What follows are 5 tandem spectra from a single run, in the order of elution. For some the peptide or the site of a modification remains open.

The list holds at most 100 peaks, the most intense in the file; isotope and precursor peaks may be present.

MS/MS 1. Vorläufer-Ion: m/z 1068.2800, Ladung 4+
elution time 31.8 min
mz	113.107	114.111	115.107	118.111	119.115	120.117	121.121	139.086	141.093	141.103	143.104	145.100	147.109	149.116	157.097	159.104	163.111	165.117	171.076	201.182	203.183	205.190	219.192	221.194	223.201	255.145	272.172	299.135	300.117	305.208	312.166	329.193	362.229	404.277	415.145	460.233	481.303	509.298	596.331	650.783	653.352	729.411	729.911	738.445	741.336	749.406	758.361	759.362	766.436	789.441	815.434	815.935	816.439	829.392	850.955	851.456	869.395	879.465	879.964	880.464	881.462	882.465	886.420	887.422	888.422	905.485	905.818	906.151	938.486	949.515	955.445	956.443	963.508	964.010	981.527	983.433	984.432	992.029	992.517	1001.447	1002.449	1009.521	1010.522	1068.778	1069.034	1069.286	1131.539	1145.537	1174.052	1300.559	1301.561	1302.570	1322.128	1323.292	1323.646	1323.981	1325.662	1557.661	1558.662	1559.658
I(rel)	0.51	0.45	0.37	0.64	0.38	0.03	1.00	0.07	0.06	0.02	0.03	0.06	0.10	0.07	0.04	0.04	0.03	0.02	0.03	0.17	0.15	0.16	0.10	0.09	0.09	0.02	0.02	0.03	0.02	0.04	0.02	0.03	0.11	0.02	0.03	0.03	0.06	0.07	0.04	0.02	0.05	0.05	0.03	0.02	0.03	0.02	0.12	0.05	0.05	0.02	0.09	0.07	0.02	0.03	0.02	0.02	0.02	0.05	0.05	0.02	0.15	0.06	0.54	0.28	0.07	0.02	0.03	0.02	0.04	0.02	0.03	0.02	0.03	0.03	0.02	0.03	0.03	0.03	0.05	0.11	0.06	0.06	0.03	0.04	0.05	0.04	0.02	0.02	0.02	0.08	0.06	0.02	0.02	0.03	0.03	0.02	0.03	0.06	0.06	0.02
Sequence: no confident match

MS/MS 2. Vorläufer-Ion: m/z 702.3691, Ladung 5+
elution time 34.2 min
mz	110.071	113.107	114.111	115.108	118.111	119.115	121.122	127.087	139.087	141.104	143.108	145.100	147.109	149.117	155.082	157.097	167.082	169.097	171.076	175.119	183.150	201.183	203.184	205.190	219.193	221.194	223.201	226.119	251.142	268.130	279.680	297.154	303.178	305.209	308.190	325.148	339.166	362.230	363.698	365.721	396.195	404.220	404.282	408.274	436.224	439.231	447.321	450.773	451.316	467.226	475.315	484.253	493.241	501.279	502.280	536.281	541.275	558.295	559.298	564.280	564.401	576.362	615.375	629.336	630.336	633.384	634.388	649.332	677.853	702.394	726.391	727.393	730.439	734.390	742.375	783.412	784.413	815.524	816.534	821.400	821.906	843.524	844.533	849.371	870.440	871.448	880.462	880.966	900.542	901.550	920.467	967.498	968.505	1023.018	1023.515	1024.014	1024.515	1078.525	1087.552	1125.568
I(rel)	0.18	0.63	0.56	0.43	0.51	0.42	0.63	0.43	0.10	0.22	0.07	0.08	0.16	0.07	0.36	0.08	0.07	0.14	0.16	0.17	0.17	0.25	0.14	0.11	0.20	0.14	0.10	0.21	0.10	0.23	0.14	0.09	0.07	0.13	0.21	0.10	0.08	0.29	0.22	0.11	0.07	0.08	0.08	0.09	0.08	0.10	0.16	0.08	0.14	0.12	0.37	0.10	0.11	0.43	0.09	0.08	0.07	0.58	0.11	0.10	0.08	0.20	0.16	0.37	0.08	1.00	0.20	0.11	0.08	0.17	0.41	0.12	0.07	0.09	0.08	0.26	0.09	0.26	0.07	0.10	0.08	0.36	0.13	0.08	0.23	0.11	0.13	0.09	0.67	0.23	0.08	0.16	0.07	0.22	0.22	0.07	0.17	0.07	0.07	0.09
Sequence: [+304.2054]-GLTGPIGPP[+15.9949]GP[+15.9949]AGAP[+15.9949]GDK[+304.2054]GETGPSGPAGPTGAR
Match confidence: weak
Other possibilities: [+304.2054]-GLTGPIGPP[+15.9949]GPAGAP[+15.9949]GDK[+304.2054]GETGP[+15.9949]SGPAGPTGAR (very weak)
Interpreted peaks under the best match: 633.384 b4; 900.542 b7; 113.107 reporter ion; 121.122 reporter ion; 558.295 y6; 114.111 reporter ion; 118.111 reporter ion; 115.108 reporter ion; 501.279 y5; 127.087 int. GP-CO; 119.115 reporter ion; 726.391 y8; 475.315 b2; 629.336 y7; 843.524 b6; 155.082 int. GP; 362.230 b1; 815.524 a6; 783.412 y9; 268.130 int. GPP[+15.9949]; 870.440 y10; 901.550 b7 M+1; 363.698 y8++; 226.119 int. GPA; 576.362 b3; 634.388 b4 M+1; 175.119 y1; 967.498 y11; 171.076 int. P[+15.9949]G; 447.321 a2; 615.375 b4-H2O; 169.097 int. PA; 844.533 b6 M+1; 727.393 y8 M+1; 467.226 int. PSGPAG; 559.298 y6 M+1; 871.448 y10 M+1; 325.148 int. GPP[+15.9949]G; 251.142 y5++; 484.253 y11++; 502.280 y5 M+1; 784.413 y9 M+1; 1125.568 y13; 339.166 int. PSGP; 404.220 y4; 630.336 y7 M+1; 303.178 y3; 816.534 a6 M+1; 968.505 y11 M+1; 541.275 y6-NH3; 730.439 b5

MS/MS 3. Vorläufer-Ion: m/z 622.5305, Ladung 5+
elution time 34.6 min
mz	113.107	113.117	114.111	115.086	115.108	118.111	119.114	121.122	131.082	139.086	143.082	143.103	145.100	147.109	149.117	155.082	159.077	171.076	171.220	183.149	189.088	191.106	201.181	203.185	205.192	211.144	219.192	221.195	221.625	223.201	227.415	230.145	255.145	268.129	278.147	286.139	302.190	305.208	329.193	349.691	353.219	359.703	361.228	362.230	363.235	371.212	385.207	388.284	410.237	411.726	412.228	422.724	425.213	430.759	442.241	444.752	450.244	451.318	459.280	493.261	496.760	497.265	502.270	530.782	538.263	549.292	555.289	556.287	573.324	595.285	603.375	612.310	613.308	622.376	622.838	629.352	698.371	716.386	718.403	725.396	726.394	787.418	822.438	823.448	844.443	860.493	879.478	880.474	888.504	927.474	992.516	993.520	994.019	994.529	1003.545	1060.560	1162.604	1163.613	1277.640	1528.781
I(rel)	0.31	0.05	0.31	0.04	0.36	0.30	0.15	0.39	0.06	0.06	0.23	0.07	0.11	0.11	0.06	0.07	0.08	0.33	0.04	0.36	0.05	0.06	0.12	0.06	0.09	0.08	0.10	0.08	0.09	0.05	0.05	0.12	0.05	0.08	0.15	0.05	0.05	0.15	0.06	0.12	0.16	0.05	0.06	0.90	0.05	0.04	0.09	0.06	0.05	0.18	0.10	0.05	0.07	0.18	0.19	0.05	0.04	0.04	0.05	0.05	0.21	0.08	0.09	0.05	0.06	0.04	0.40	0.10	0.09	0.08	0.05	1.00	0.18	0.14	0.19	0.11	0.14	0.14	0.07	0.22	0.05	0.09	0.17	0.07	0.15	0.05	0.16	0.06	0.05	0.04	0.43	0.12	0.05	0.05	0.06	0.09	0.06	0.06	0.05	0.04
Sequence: [+304.2054]-GPP[+15.9949]GSAGTP[+15.9949]GK[+304.2054]DGLNGLP[+15.9949]GPIGP[+15.9949]P[+15.9949]GPR
Match confidence: moderate
Interpreted peaks: 612.310 y6; 362.230 b1; 992.516 y10; 555.289 y5; 121.122 reporter ion; 183.149 int. PI-CO; 115.108 reporter ion; 171.076 int. P[+15.9949]G; 114.111 reporter ion; 113.107 reporter ion; 118.111 reporter ion; 143.082 int. P[+15.9949]G-CO; 725.396 y7; 496.760 y10++; 442.241 y4; 411.726 y8++; 613.308 y6 M+1; 822.438 y8; 879.478 y9; 119.114 reporter ion; 844.443 b7; 278.147 y5++; 698.371 b5-H2O; 716.386 b5; 993.520 y10 M+1; 629.352 b4; 556.287 y5 M+1; 412.228 y8++ M+1; 221.625 y4++; 787.418 b6; 268.129 int. PP[+15.9949]G; 159.077 int. SA; 595.285 y6-NH3; 211.144 int. PI; 497.265 y10++ M+1; 823.448 y8 M+1; 425.213 y4-NH3; 718.403 int. P[+15.9949]GK[+304.2054]D; 155.082 int. GP; 1162.604 y12; 538.263 y5-NH3; 880.474 y9 M+1; 131.082 int. SA-CO; 329.193 y3; 1163.613 y12 M+1; 726.394 y7 M+1; 363.235 b1 M+1; 459.280 b2; 994.529 y10 M+2; 286.139 int. DGL; 888.504 int. P[+15.9949]GK[+304.2054]DGL; 113.117 reporter ion; 255.145 y2-NH3; 603.375 int. P[+15.9949]GK[+304.2054]; 927.474 b8-H2O

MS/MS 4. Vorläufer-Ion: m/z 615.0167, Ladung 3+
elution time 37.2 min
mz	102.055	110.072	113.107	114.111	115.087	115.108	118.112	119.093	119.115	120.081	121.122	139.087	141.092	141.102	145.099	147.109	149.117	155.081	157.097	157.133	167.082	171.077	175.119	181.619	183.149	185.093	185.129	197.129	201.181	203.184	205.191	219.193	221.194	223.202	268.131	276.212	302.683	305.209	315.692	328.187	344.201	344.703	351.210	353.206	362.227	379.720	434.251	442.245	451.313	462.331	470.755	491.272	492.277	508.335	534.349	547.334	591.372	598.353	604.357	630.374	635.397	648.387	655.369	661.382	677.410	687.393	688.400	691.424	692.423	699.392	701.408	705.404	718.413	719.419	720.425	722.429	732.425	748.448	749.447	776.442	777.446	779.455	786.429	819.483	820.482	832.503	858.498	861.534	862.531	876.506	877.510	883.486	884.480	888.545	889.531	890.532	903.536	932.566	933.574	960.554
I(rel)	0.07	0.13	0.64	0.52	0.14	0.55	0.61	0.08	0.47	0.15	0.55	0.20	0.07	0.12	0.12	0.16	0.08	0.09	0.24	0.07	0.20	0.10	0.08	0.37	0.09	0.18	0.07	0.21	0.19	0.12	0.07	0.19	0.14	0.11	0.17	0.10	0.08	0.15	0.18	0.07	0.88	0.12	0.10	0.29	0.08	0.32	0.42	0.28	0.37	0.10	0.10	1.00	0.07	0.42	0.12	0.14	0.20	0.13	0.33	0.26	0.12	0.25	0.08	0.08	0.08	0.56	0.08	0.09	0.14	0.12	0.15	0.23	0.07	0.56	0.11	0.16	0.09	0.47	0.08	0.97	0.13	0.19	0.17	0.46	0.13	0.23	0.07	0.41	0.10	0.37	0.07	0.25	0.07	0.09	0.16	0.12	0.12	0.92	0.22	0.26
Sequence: [+304.2054]-E[+57.0215]ITALAPSTM[+15.9949]K[+304.2054]
Match confidence: moderate
Interpreted peaks: 491.272 b1; 776.442 b4; 932.566 a6; 113.107 reporter ion; 118.112 reporter ion; 687.393 b3-H2O; 115.108 reporter ion; 121.122 reporter ion; 114.111 reporter ion; 748.448 a4; 119.115 reporter ion; 819.483 y5-CH4SO; 861.534 a5; 451.313 y1; 604.357 b2; 442.245 y5++; 960.554 b6; 883.486 y5; 705.404 b3; 933.574 a6 M+1; 786.429 y4; 722.429 y4-CH4SO; 889.531 b5; 305.209 intact tag; 820.482 y5-CH4SO M+1; 777.446 b4 M+1; 598.353 y2; 699.392 y3; 635.397 y3-CH4SO; 534.349 y2-CH4SO; 890.532 b5 M+1; 862.531 a5 M+1; 688.400 b3-H2O M+1; 749.447 a4 M+1; 677.410 a3; 492.277 b1 M+1

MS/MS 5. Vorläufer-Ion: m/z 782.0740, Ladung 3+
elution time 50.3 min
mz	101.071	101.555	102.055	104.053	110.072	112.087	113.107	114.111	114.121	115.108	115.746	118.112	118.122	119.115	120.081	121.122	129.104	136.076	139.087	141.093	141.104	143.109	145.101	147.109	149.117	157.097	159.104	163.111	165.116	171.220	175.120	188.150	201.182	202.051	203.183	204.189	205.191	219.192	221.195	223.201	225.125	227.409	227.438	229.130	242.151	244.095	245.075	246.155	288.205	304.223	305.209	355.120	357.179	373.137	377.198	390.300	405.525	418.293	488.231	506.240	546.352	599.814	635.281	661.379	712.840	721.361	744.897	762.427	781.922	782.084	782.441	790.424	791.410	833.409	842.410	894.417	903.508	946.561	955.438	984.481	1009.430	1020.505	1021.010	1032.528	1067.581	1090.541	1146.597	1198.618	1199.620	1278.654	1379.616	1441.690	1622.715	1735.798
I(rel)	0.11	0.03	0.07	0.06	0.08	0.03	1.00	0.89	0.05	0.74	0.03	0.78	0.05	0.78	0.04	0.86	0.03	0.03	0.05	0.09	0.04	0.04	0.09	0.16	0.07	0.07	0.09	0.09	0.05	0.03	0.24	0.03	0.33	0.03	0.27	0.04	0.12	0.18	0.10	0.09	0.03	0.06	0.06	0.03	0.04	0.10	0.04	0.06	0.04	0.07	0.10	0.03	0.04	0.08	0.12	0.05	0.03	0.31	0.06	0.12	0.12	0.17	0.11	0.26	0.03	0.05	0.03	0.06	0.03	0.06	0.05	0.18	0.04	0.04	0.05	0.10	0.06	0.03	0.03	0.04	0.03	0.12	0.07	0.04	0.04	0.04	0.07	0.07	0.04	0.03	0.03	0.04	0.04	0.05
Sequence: [+304.2054]-LQDEIQN[+0.9840]MK[+304.2054]EEMAR
Match confidence: very strong
Error: -0.9 ppm | Bond coverage: 12 of 13
Interpreted peaks: 113.107 reporter ion; 114.111 reporter ion; 121.122 reporter ion; 118.112 reporter ion; 119.115 reporter ion; 115.108 reporter ion; 418.293 b1; 661.379 b3; 175.120 y1; 790.424 b4; 599.814 y7++; 506.240 y4; 377.198 y3; 546.352 b2; 635.281 y5; 101.071 imm Q; 373.137 int. QDE; 1198.618 y7; 1146.597 b7; 102.055 imm E; 762.427 a4; 246.155 y2; 488.231 y4-H2O; 903.508 b5; 104.053 imm M; 721.361 y9++; 114.121 reporter ion; 390.300 a1; 118.122 reporter ion; 842.410 y11++; 833.409 y11-H2O++; 1067.581 y6; 1199.620 y7 M+1; 357.179 int. IQN[+0.9840]; 1441.690 y9; 229.130 y2-NH3; 955.438 y13-NH3++; 112.087 imm R-NH3; 712.840 y9-NH3++

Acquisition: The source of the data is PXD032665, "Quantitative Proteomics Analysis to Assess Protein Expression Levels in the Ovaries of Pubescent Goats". The biological material was derived from Capra hircus. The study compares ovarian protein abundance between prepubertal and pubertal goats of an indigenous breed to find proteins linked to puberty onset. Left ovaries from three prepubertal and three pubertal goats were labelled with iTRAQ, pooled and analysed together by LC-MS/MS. Experimental condition: strain: Anhui white goat; material: ovary; itraq mix: prepubertal and pubertal ovaries. Enzyme: trypsin. The instrument was Q Exactive HF.